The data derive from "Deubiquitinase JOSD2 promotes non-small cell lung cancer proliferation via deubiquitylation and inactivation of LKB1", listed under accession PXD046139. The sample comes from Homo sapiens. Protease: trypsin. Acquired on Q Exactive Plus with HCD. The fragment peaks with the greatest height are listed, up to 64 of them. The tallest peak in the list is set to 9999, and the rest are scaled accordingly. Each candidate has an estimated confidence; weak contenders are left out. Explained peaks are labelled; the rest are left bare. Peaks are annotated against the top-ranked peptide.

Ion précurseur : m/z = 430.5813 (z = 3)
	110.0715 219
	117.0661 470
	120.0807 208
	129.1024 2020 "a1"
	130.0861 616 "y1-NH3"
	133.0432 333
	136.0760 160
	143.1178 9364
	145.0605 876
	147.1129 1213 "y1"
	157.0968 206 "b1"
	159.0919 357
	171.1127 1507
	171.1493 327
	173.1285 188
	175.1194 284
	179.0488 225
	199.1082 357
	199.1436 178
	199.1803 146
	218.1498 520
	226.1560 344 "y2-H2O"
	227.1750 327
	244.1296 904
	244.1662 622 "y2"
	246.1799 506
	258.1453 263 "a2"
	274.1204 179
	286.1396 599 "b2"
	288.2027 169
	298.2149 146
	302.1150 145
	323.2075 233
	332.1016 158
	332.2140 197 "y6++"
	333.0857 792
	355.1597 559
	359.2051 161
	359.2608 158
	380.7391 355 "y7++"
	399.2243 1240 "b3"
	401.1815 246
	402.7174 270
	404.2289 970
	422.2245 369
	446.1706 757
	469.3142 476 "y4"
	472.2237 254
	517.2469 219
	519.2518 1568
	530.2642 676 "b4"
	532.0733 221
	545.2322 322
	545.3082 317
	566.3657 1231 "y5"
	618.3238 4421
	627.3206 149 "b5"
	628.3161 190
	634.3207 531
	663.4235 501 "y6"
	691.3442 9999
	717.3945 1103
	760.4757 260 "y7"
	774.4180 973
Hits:
#1 [Carbamidomethyl]-VEIMPPPPKPK, moderate
#2 VE[Carbamidomethyl]IMPPPPKPK, very weak